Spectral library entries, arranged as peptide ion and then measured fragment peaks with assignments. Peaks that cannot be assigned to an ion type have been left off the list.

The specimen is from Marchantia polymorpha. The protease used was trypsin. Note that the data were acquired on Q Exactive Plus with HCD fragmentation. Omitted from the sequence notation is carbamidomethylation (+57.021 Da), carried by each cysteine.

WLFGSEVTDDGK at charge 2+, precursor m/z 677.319
120.081 16 Imm-F;
129.102 8 y1-H2O;
147.112 4 y1;
159.091 33 Imm-W;
201.123 3 int(VT);
204.134 11 y2;
205.097 3 int(FG);
272.175 100 a2;
300.170 36 b2;
319.160 9 y3;
421.170 3 int(FGSE);
434.188 7 y4;
447.237 3 b3;
535.234 20 y5;
634.302 10 y6;
668.804 10 precursor-NH3(2+);
763.348 7 y7;
850.375 9 y8;
889.384 3 y9-H2O;
907.397 36 y9;
1036.458 7 y10-H2O;
1054.465 81 y10;
1167.549 14 y11
Probability: 0.99

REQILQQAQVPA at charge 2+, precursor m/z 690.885
101.071 10 Imm-Q;
187.107 100 y2;
286.177 4 y3;
328.160 5 int(QQA);
384.717 4 b6(2+);
448.749 14 b7(2+);
475.752 5 b8-NH3(2+);
484.268 13 b8(2+);
527.292 7 b4;
597.829 13 b10(2+);
640.376 13 b5;
768.424 16 b6;
896.484 9 b7;
967.525 12 b8;
1095.593 24 b9;
1166.664 42 a10;
1194.654 42 b10
Probability: 0.98

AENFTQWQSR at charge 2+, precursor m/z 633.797
101.071 5 Imm-Q;
102.055 18 Imm-E;
120.081 23 Imm-F;
158.091 4 y1-NH3;
173.092 56 a2;
175.118 20 y1;
201.086 55 b2;
226.081 5 int(EN-H2O);
234.123 32 int(NF-CO);
244.093 9 int(EN);
249.124 4 int(FT);
262.119 10 int(NF);
262.150 27 y2;
315.128 37 b3;
345.154 7 int(NFT-H2O);
363.165 4 int(NFT);
390.208 25 y3;
434.203 10 a4;
462.195 5 b4;
467.733 4 y7-H2O(2+);
576.288 50 y4;
589.762 3 y9-NH3(2+);
624.795 3 precursor-H2O(2+);
625.286 4 precursor-NH3(2+);
673.294 4 b6-H2O;
687.317 8 y5-NH3;
704.347 50 y5;
805.393 100 y6;
952.460 41 y7;
1049.474 9 y8-NH3;
1066.504 41 y8
Probability: 0.99

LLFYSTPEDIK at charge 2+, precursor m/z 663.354
120.081 57 Imm-F;
129.102 9 y1-H2O;
130.087 4 y1-NH3;
136.076 20 Imm-Y;
147.113 10 y1;
199.180 100 a2;
227.103 3 int(PE);
227.175 84 b2;
233.164 8 int(LF-CO);
260.197 14 y2;
261.159 7 int(LF);
283.144 38 int(FY-CO);
311.139 13 int(FY);
342.130 16 int(PED);
374.243 16 b3;
375.220 6 y3;
443.177 4 int(TPED);
455.213 7 int(PEDI);
541.262 4 y9-H2O(2+);
601.318 51 y5;
702.367 16 y6;
771.390 4 y7-H2O;
789.398 66 y7;
933.465 3 b8-H2O;
934.453 4 y8-H2O;
952.461 53 y8;
1081.516 4 y9-H2O;
1099.529 62 y9;
1212.619 6 y10
Probability: 0.99

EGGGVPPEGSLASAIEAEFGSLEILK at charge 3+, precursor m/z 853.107
102.055 12 a1;
120.080 25 Imm-F;
129.101 13 y1-H2O;
130.086 12 y1-NH3;
147.112 34 y1;
183.075 8 int(EA-H2O);
201.086 18 int(EA);
215.137 7 int(IE-CO);
243.135 12 int(IE);
260.195 29 y2;
271.139 16 int(GGGV);
283.101 28 b4-H2O;
301.112 31 b4;
314.169 10 int(AIE);
324.152 12 int(PPE);
372.185 68 a5;
373.278 21 y3;
382.169 34 b5-H2O;
387.186 7 int(EGSL);
400.180 100 b5;
497.232 8 b6;
502.320 23 y4;
581.292 12 int(PPEGSL);
615.405 12 y5;
702.433 25 y6;
723.329 7 b8;
759.456 75 y7;
906.523 75 y8;
1035.565 48 y9;
1051.488 10 b12;
1070.550 8 y21-H2O(2+);
1079.560 80 y21(2+);
1106.602 48 y10;
1191.547 8 b14-H2O;
1209.561 32 b14;
1235.646 43 y11;
1322.641 10 b15;
1506.781 7 y14
Probability: 0.99